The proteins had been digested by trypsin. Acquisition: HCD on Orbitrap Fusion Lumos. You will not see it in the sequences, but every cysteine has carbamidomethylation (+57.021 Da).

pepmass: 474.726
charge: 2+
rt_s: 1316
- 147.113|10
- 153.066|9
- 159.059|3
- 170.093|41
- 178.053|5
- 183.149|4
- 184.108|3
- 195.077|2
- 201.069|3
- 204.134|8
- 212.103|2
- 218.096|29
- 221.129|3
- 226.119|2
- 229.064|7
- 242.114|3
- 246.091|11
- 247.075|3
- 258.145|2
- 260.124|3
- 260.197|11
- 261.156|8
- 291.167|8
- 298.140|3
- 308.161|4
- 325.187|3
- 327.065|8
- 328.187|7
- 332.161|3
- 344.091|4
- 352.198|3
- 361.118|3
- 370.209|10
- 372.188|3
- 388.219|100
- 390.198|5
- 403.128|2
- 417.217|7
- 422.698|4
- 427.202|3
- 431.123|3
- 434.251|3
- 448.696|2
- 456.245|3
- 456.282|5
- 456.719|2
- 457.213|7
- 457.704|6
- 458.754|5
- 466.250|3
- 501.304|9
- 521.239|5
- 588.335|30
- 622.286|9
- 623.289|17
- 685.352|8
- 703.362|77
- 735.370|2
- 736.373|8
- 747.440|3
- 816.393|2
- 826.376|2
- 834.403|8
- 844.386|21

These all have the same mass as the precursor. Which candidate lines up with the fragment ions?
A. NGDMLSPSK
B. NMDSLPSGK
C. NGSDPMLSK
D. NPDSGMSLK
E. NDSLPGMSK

B.

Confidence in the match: 99%
Identified fragments: {"y(1)": 147.113, "y(2)": 204.134, "y(3)": 291.167, "y(4)": 388.219, "y(5)": 501.304, "y(6)": 588.335, "y(7)": 703.362, "y(8)": 834.403, "b(2)": 246.091, "b(3)": 361.118, "y(4)-H2O": 370.209, "y(7)-H2O": 685.352, "y(8)-H2O": 816.393, "b(2)-NH3": 229.064, "b(3)-NH3": 344.091, "b(4)-NH3": 431.123, "a(2)": 218.096, "internal PSG": 242.114, "internal MD": 247.075}
Further peaks fit a co-eluting peptide: NPLTMENK (2+), giving b(2) 212.103, y(2) 261.156, b(3) 325.187, y(3) 390.198, y(4) 521.239, y(5) 622.286, y(6) 735.370